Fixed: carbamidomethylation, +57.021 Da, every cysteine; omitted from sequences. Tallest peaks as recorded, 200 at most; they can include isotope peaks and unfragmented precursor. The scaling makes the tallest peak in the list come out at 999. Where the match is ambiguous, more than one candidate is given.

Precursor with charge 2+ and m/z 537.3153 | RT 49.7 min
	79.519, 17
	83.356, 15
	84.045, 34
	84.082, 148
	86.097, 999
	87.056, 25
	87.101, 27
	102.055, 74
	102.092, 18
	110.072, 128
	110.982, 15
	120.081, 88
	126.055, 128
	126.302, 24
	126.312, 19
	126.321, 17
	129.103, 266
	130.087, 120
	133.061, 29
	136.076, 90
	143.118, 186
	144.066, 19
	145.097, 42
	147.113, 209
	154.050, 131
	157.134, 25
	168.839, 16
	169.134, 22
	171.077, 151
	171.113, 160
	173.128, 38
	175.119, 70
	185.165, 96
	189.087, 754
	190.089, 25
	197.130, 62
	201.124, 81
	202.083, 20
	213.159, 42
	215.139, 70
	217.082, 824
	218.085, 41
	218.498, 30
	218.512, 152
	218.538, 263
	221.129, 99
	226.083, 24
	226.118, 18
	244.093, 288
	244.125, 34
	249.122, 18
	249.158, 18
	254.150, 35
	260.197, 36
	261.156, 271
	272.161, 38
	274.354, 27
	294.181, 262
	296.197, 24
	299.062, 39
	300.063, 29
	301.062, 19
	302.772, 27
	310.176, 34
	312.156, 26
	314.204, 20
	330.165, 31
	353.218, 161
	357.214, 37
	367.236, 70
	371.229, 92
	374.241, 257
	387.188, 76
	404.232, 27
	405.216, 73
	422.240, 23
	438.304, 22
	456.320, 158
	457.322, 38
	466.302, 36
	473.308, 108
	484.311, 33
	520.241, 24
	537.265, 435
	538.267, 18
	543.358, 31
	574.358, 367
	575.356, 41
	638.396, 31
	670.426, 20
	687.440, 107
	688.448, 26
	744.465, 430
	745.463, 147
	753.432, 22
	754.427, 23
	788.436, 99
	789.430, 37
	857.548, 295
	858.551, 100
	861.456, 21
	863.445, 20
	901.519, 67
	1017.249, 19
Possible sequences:
#1 SELGITVLNK - 99%
Elemental formula: C47H84N12O16
Calculated mass: 1072.6128 Da
Error: +3.0 ppm
Cleavages seen: 8 of 9
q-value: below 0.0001
Precursor neutral mass: 1072.616 Da
Order taken from the database: S1-E2
Labelled peaks: 84.05 imm E-H2O, 84.08 imm K-NH3, 86.10 imm L/I, 87.06 imm N, 87.10 imm L/I 13C, 102.06 imm E, 129.10 y1-H2O, 130.09 y1-NH3, 143.12 internal-LG-CO, 147.11 y1, 171.11 internal-LG, 173.13 internal-TV-CO, 185.17 internal-VL-CO, 189.09 a2, 190.09 a2 13C, 197.13 internal-IT-H2O, 201.12 internal-TV, 213.16 internal-VL, 215.14 internal-IT, 217.08 b2, 218.09 b2 13C, 254.15 internal-GIT-H2O, 261.16 y2, 272.16 internal-GIT, 312.16 b3-H2O, 330.17 b3, 357.21 y3-NH3, 371.23 internal-GITV, 374.24 y3, 387.19 b4, 473.31 y4, 574.36 y5, 575.36 y5 13C, 687.44 y6, 688.45 y6 13C, 744.47 y7, 745.46 y7 13C, 857.55 y8, 858.55 y8 13C

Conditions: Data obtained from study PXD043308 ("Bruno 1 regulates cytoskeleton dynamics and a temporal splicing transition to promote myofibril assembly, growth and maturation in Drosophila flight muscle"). The sample was obtained from Drosophila melanogaster. The digestion used trypsin. Recorded with HCD fragmentation (instrument: Q Exactive HF).